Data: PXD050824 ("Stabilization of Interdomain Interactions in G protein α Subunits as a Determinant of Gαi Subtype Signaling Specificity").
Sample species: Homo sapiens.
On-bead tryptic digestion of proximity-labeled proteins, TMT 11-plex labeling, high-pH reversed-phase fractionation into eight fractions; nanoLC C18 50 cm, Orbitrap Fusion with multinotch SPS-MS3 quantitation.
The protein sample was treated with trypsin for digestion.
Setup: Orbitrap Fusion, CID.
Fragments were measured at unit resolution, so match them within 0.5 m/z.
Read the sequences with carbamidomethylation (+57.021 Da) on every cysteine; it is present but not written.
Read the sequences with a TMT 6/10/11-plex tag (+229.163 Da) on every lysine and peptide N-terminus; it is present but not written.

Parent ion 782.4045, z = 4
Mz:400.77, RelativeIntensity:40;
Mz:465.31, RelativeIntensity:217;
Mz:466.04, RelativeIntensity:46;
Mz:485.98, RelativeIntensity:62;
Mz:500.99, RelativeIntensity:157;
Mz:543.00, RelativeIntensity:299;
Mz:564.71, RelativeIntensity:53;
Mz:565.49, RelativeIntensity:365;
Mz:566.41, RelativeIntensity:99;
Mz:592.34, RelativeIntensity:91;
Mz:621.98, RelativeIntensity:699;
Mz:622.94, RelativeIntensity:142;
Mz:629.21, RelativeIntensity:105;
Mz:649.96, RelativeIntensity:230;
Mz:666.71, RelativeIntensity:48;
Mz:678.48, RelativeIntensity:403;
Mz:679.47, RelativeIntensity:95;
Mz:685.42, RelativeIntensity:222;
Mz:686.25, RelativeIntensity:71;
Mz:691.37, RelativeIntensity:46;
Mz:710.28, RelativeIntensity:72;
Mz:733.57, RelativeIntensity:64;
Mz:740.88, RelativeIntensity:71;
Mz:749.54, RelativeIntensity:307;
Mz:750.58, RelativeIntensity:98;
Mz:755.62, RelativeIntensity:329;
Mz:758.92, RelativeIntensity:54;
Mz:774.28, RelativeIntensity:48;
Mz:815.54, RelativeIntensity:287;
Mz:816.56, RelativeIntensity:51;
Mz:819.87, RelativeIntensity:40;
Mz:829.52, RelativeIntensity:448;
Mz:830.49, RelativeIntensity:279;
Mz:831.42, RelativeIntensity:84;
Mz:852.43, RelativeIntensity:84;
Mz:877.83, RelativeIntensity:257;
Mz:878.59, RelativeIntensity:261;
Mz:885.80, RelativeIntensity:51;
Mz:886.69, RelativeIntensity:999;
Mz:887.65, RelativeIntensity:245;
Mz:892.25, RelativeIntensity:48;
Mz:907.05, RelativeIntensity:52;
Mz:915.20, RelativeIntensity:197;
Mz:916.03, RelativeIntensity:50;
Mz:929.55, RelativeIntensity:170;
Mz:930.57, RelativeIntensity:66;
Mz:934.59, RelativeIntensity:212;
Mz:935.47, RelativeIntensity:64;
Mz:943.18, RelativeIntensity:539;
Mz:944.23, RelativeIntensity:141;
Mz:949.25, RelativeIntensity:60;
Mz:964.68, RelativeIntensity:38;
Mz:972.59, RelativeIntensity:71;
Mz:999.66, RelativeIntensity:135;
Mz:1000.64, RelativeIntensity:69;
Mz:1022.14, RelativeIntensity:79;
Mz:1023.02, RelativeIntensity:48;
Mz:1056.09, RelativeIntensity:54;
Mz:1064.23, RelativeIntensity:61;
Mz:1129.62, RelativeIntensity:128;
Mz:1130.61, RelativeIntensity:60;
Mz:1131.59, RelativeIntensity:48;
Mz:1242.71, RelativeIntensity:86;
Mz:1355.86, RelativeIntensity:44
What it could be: {"LAVEGMVAELINCQADVNAVDDHGK": "confident, 99%"}
Formula: C127[13C]8H222N34[15N]2O44S2; Explained intensity: 65%; Backbone bonds with an ion: 13 of 24; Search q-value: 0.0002; Protein match: Neurogenic locus notch homolog protein 2 (NOTCH2, Q04721); Species: Homo sapiens; Precursor neutral mass: 3125.589 Da; Order taken from the database: L1-V7, Q14-A15, A19-V20, D22-K25
Annotation: y(5)++ (400.77) | b(7)++ (465.31) | y(7)++ (485.98) | b(8)++ (500.99) | y(8)++ (543.00) | b(9)++ (565.49) | y(9)++ (592.34) | b(10)++ (621.98) | y(15)+++ (629.21) | y(10)++ (649.96) | b(11)++ (678.48) | y(4) (685.42) | y(4) M+1 (686.25) | y(18)+++ (733.57) | y(12)++ (749.54) | b(13)++ (815.54) | y(13)++ (829.52) | y(14)++ (886.69) | b(15)++ (915.20) | b(7) (929.55) | b(7) M+1 (930.57) | y(15)++ (943.18) | y(16)++ (999.66) | b(17)++ (1022.14) | y(17)++ (1064.23) | b(9) (1129.62) | b(9) M+1 (1130.61) | b(10) (1242.71) | b(11) (1355.86)